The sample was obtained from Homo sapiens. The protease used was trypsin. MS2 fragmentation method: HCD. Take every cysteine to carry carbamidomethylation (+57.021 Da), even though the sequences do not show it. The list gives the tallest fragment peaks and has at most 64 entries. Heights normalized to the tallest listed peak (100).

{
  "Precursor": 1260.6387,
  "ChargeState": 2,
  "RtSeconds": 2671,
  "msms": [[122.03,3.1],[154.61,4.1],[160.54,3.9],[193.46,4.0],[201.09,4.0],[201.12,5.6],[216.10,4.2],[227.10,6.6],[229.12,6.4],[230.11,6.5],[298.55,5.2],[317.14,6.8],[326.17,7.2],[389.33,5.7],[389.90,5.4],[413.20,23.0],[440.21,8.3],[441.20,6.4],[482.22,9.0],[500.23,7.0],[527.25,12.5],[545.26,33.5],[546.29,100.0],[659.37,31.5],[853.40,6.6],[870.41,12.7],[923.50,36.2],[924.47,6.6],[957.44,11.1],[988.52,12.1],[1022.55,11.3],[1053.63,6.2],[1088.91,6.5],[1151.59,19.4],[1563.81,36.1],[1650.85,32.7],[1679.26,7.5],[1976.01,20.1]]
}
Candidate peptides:
* DLTQSPEVSPTTIQ(deam)VTYLPSSQK (90%)
Chemical formula: C110H178N26O41; Calculated monoisotopic mass: 2519.2643 Da; Precursor error: -0.6 ppm; Cleavages seen: 8 of 22; Source protein: Protein C1orf43 (C1orf43, Q9BWL3); Residues: 207-229; Observed mass: 2519.263 Da
Peak labels:
* 546.29 = y5
* 659.37 = y6
* 1022.55 = y9
* 1151.59 = y10
* 1563.81 = y14
* 1650.85 = y15
* 1976.01 = y18
* 988.52 = y18(2+)
* 229.12 = b2
* 545.26 = b5
* 870.41 = b8
* 957.44 = b9
* 440.21 = b4-18
* 441.20 = b4-17
* 527.25 = b5-18
* 853.40 = b8-17
* 201.12 = a2
* 216.10 = QS internal
* 227.10 = PE internal
* 230.11 = TQ internal
* 317.14 = TQS internal
* 326.17 = PEV internal
* 413.20 = SPEV internal